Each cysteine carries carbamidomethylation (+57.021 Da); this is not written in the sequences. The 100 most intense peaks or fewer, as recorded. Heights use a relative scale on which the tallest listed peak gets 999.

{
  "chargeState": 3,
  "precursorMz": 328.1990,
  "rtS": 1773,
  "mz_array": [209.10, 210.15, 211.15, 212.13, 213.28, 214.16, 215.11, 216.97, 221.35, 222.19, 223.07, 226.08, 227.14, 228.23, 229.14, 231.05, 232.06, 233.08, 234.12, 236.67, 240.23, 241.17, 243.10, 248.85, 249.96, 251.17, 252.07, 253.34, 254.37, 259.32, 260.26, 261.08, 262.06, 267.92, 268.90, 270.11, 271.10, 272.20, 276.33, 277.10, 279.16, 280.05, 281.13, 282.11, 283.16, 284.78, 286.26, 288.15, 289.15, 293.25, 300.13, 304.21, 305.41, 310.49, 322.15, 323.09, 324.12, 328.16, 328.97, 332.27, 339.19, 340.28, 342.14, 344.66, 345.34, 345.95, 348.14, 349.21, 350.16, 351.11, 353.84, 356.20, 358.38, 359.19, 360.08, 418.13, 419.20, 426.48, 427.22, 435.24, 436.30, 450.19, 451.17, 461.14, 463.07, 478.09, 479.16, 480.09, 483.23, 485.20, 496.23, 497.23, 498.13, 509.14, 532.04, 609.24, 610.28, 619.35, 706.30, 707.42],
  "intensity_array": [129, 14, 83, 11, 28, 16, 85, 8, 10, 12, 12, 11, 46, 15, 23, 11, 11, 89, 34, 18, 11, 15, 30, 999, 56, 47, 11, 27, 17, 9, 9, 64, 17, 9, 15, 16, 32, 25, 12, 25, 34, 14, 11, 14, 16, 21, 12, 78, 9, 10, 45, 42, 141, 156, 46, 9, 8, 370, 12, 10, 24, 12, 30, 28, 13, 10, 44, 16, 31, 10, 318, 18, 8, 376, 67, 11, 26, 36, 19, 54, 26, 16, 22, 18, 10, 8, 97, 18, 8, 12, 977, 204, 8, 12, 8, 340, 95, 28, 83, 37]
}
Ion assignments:
288.15	y2
359.19	y3
496.23	y4
248.85	y4²⁺
609.24	y5
305.41	y5²⁺
706.30	y6
353.84	y6²⁺
435.24	y7²⁺
277.10	b2
348.14	b6²⁺
271.10	y2-NH3
342.14	y3-NH3
360.08	y3 13C
497.23	y4 13C
610.28	y5 13C
707.42	y6 13C
Interpretation: IYPIHALR
Certainty: near certain
Modifications: none; Molecular formula: C47H75N13O10; Explained intensity: 61%; Cleavages seen: 6 of 7; Taxon: Bacillus subtilis; Residues the ladder does not order: L7-R8

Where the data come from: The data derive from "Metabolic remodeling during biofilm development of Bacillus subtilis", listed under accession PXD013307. Organism of origin: Bacillus subtilis subsp. subtilis NCIB 3610 = ATCC 6051 = DSM 10. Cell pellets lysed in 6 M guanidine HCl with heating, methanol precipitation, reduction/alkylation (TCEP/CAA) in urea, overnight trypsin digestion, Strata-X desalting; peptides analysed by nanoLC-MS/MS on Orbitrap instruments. The sample: strain: NCIB 3610; material: pellicle biofilm cells; time: 28 h. The digest was prepared with trypsin. Frag. method: HCD. Low-resolution MS/MS; allow 0.5 m/z on fragment masses.